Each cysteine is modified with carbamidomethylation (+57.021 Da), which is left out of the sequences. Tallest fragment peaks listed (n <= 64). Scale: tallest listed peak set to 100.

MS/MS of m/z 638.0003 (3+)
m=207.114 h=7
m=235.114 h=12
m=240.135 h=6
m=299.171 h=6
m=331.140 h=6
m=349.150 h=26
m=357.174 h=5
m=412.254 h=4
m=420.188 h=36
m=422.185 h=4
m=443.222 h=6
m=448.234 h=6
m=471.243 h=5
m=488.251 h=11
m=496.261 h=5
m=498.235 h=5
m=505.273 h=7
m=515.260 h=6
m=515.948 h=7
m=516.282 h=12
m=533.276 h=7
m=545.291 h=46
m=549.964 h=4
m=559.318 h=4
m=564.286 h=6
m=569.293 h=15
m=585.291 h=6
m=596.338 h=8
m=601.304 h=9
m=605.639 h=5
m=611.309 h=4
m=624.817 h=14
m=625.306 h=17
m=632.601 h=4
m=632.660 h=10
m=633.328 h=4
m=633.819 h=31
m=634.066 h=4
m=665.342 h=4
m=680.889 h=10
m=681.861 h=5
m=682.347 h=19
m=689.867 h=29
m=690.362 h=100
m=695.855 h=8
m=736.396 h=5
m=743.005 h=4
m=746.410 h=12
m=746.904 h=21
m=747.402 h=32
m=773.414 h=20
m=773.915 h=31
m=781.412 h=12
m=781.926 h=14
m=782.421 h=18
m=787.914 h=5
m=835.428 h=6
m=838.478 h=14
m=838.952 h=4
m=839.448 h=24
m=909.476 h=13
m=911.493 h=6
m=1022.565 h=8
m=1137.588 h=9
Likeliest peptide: SFNAILQ[+0.9840]DIQVHPVSDK (low); else SFNAILQDIQVHPVSDK picked at isotope +1 (low)
Protein match: Large ribosomal subunit protein bL25 (rplY, A0A444W231); Location: 69-85; Neutral mass: 1910.979 Da
Ions assigned for the first candidate: 448.234 (y(4)+); 545.291 (y(5)+); 682.347 (y(6)+); 781.412 (y(7)+); 909.476 (y(8)+); 1022.565 (y(9)+); 1137.588 (y(10)+); 569.293 (y(10)++); 633.819 (y(11)++); 690.362 (y(12)++); 746.904 (y(13)++); 839.448 (y(15)++); 349.150 (b(3)+); 420.188 (b(4)+); 533.276 (b(5)+); 782.421 (b(14)++); 624.817 (y(11)-H2O++); 625.306 (y(11)-NH3++); 681.861 (y(12)-NH3++); 773.915 (y(14)-NH3++); 331.140 (b(3)-H2O+); 515.260 (b(5)-H2O+); 773.414 (b(14)-H2O++); 207.114 (a(2)+); 505.273 (a(5)+); 299.171 (internal NAI); 357.174 (internal DIQ); 412.254 (internal NAIL); 471.243 (internal ILQ[+0.9840]D); 747.402 (y(13)++ isotope)

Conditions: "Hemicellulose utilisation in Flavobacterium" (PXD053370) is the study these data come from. The sample was taken from Flavobacterium sp. F52. Experimental condition: material: whole cells; medium: minimal A medium with glucose. The proteins were cleaved with trypsin. Analysis was carried out on Orbitrap Fusion.